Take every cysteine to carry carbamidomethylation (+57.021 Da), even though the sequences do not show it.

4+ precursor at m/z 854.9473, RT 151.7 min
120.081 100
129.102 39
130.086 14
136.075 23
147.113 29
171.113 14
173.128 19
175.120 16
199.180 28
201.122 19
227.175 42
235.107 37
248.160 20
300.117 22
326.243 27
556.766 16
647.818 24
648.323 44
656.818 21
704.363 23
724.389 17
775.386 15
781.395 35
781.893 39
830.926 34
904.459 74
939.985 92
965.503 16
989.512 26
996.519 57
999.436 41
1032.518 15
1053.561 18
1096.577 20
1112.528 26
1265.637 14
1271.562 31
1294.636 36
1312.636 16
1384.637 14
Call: DFSSEKSAFLLSILAFVDMVARPSMGLAANTK, good
Calculated monoisotopic mass: 3415.7520 Da
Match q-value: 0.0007
Source protein: Monocarboxylate transporter 1 (Slc16a1, P53986)
Fragment assignments:
120.081 100 immonium F
129.102 39 y1-H2O
130.086 14 y1-NH3
136.075 23 ?
147.113 29 y1
171.113 14 internal VA
173.128 19 internal LS-CO
175.120 16 ?
199.180 28 internal LL-CO
201.122 19 internal LS
227.175 42 internal LL
235.107 37 a2
248.160 20 y2
300.117 22 ?
326.243 27 ?
556.766 16 b10^2
647.818 24 b12-H2O^2
648.323 44 ?
656.818 21 b12^2
704.363 23 b13-H2O^2
724.389 17 ?
775.386 15 ?
781.395 35 y15^2
781.893 39 y15^2 isotope
830.926 34 y16^2
904.459 74 y17^2
939.985 92 y18^2
965.503 16 ?
989.512 26 y10
996.519 57 y19^2
999.436 41 b9
1032.518 15 ?
1053.561 18 ?
1096.577 20 y21^2
1112.528 26 b10
1265.637 14 ?
1271.562 31 ?
1294.636 36 b12-H2O
1312.636 16 b12
1384.637 14 ?

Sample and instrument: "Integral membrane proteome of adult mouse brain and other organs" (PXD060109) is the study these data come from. organism=Mus musculus. Experimental condition: genotype: wild type; material: heart; extract: integral membrane fraction (carbonate-extracted); time: adult. Digested with trypsin.